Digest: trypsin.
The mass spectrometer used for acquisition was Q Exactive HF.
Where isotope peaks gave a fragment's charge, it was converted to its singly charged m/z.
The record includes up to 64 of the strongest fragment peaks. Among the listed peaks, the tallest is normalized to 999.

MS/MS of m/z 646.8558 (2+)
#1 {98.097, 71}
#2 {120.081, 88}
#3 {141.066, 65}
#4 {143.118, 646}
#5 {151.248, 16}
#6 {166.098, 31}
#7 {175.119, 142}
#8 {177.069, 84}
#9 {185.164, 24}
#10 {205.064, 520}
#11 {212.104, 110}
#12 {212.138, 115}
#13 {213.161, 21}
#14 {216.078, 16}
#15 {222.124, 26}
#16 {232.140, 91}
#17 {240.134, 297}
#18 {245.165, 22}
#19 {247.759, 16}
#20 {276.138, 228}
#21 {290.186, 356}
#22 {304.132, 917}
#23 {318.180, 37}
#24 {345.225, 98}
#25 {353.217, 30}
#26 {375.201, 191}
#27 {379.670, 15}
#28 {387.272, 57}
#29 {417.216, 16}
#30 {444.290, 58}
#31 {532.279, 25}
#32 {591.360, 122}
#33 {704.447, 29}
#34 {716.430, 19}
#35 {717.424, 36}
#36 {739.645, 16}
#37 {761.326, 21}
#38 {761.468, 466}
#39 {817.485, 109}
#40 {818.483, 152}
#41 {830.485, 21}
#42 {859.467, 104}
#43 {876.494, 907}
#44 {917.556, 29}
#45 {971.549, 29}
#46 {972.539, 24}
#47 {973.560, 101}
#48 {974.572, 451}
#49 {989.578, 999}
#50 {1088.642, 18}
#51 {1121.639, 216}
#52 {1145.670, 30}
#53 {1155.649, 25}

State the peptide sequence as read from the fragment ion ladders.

Precursor record: m/z 646.8558 | charge 2+ | neutral mass 1291.697 Da.

With water plus a proton (19.018) as the starting point, the y ladder from the C-terminus reads:
y1 175.119: +156.101 = R
y2 232.140: +57.021 = G
y3 345.225: +113.085 = L/I
y4 444.290: +99.065 = V
y5 591.360: +147.070 = F
y6 704.447: +113.087 = L/I
y7 761.468: +57.021 = G
y8 876.494: +115.026 = perhaps D
y9 989.578: +113.084 = L/I
y10 1088.642: +99.064 = V
y11 1145.670: +57.028 = G
Going from the last y ion to the whole peptide (MH+): 147.03 = M(+15.99)

With a proton (1.007) as the starting point, the b ladder from the N-terminus reads:
b2 205.064: +204.057 = a gap consistent with G + M(+15.99)
b3 304.132: +99.068 = V
b4 417.216: +113.084 = L/I

From these steps alone: M[Oxidation]GVL[gap 115.026]GLFVLGR. Leu and Ile weigh the same, so both are written L.

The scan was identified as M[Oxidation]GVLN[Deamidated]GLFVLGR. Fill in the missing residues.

115.026 = N[Deamidated] (calculated 115.027)
Calculated mass 1291.696 Da; observed 1291.697 Da.

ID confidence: very strong
Ion assignments:
- 175.119: y1+
- 232.140: y2+
- 345.225: y3+
- 444.290: y4+
- 591.360: y5+
- 704.447: y6+
- 761.468: y7+
- 876.494: y8+
- 989.578: y9+
- 1088.642: y10+
- 1145.670: y11+
- 205.064: b2+
- 304.132: b3+
- 417.216: b4+
- 859.467: y8-NH3+
- 141.066: b2-CH4SO+
- 240.134: b3-CH4SO+
- 353.217: b4-CH4SO+
- 177.069: a2+
- 276.138: a3+
- 185.164: int VL-CO
- 213.161: int VL
- 318.180: int GLF
- 120.081: F immonium